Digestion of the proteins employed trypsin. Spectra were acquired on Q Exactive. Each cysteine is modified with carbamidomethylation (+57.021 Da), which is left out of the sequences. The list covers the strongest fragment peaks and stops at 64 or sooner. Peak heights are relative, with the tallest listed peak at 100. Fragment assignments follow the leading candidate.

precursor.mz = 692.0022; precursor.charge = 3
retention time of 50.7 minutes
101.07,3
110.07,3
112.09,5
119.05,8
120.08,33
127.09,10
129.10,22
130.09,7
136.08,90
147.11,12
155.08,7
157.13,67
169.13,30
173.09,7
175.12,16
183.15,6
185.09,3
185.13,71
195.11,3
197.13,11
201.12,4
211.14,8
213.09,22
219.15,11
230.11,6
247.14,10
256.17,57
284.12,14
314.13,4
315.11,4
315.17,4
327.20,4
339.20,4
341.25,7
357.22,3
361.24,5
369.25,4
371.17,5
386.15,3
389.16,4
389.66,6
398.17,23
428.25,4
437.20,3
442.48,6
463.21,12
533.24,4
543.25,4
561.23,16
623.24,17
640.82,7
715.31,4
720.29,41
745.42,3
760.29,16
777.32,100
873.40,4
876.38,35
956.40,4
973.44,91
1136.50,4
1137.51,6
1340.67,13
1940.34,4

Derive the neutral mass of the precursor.
The neutral mass is 2072.985 Da, from (m/z − 1.00728) × 3.

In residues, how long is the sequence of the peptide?
The peptide has 20 residues.

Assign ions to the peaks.
175.12,y1 +R
463.21,y4 +GAC
623.24,y5 +C
720.29,y6 +P
777.32,y7 +G
389.16,y7 2+
876.38,y8 +V
973.44,y9 +P
1136.50,y10 +Y
185.13,b2 +AI
256.17,b3 +A
369.25,b4 +I
760.29,y7-NH3
956.40,y9-NH3
157.13,a2
341.25,a4
127.09,int. GP-CO
155.08,int. GP
169.13,int. PV-CO
173.09,int. AT
185.09,int. PD-CO
197.13,int. PV
213.09,int. PD
284.12,int. PDA
314.13,int. TPD
315.11,int. GPC
357.22,int. AIAT
386.15,int. PCGA
398.17,int. PDAN
561.23,int. PDANY
112.09,imm. R-NH3
136.08,imm. Y

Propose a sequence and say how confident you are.
AIAIATPDANYPVGPCGACR
Match confidence: confident, 99%
Close rivals: none in contention

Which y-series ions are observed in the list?
y1, y4, y5, y6, y7, y8, y9 and y10.